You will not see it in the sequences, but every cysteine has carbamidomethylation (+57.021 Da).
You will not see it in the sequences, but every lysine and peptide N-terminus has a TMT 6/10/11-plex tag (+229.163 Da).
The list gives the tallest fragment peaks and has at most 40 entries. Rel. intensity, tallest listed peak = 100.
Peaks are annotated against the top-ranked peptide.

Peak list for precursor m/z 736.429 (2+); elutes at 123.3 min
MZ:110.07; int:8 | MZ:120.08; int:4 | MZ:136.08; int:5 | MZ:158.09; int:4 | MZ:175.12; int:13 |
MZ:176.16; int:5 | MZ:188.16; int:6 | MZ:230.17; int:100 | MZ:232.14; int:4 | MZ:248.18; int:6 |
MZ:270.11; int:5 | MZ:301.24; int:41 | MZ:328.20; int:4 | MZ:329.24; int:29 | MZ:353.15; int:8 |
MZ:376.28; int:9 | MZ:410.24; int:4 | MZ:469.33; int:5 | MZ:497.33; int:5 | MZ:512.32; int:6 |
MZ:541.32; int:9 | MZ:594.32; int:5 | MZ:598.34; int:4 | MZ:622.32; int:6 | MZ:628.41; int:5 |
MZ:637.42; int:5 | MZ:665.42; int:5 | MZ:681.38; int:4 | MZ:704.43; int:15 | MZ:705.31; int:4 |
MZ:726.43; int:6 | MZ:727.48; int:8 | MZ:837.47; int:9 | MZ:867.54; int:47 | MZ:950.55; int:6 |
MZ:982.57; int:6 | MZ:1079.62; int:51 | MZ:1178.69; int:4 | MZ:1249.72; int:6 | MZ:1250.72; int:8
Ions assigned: 175.12 (y1 +R), 232.14 (y2 +G), 628.41 (y6), 727.48 (y7 +V), 329.24 (b1 +V), 541.32 (b3 +PD), 598.34 (b4 +G), 158.09 (y1-17), 328.20 (y3-17), 867.54 (y9-64), 982.57 (y10-64), 1079.62 (y11-64), 681.38 (b5-64), 837.47 (b7-64), 950.55 (b8-64), 301.24 (a1), 704.43 (parent-64(2+)), 270.11 (int(PDG)), 230.17 (intact tag)
Peptide matches:
* VPDGM[Oxidation]VGLIIGR: 0.99
Chemical formula: C62[13C]4H115N16[15N]O18S
Matched intensity: 76%
Cleavages seen: 7 of 11
Order not fixed by the main ion series: P2-D3, G7-I10

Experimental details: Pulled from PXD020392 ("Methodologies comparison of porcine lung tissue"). The origin of the sample is Sus scrofa domesticus. Conditions of this sample: material: lung tissue; tmt mix: control and hydrogen sulfide inhalation lung samples; fraction: fraction 4. Proteolysis was carried out with trypsin. Mass spectrometer Orbitrap Fusion Lumos, fragmentation HCD.